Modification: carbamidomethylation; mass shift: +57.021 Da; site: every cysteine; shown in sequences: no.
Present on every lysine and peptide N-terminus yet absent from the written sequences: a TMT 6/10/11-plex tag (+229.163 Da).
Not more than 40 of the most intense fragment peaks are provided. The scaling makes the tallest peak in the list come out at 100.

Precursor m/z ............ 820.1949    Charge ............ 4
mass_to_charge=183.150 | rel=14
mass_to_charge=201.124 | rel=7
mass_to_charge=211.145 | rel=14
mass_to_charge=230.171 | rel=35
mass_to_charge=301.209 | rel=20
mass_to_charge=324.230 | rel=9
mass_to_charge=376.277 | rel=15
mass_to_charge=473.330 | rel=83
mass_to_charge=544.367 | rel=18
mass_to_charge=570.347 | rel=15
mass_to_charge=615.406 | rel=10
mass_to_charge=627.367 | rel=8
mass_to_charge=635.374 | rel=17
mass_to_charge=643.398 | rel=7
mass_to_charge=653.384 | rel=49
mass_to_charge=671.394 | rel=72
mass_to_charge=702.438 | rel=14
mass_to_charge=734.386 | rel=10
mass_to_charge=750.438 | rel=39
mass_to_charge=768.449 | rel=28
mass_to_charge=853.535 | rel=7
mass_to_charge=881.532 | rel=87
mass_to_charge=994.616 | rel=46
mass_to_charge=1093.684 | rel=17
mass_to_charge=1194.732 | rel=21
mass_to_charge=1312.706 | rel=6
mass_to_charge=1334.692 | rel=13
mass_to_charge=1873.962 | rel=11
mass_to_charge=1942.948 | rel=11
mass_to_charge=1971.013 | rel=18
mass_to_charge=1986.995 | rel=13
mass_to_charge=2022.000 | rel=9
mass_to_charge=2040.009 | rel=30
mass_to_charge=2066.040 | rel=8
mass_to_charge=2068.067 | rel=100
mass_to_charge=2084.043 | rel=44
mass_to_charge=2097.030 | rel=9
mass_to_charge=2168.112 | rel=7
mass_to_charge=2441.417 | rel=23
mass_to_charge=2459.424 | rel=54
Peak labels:
* 376.28 = y1
* 473.33 = y2
* 544.37 = y3
* 615.41 = y4
* 702.44 = y5
* 1987.00 = y18
* 2084.04 = y19
* 301.21 = b1
* 570.35 = b4
* 671.39 = b5
* 768.45 = b6
* 881.53 = b7
* 994.62 = b8
* 1093.68 = b9
* 1194.73 = b10
* 2066.04 = y19-H2O
* 653.38 = b5-H2O
* 750.44 = b6-H2O
* 643.40 = a5
* 853.54 = a7
* 183.15 = PL-CO internal
* 201.12 = VT internal
* 211.15 = PL internal
* 324.23 = PLL internal
* 230.17 = tag ion
Rank 1: APATTPLLVTPPGGPTQVPEGAQQSAAPK, carrying a potassium ion in place of a proton (+37.956 Da) at an undetermined site (90%)
Protein match: Hypothetical membrane associated protein (H16_A2637, Q0K8F2)
Location: 156-184
Taxon: Cupriavidus necator
Observed mass: 3276.750 Da

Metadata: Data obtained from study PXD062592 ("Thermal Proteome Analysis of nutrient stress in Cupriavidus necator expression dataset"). The sample was taken from Cupriavidus necator H16. The sample: strain: H16; material: cells. Proteins were digested with trypsin. The experiment used Q Exactive as its mass spectrometer. Multiply charged fragments may be listed at their singly charged m/z, since the data were charge-deconvoluted.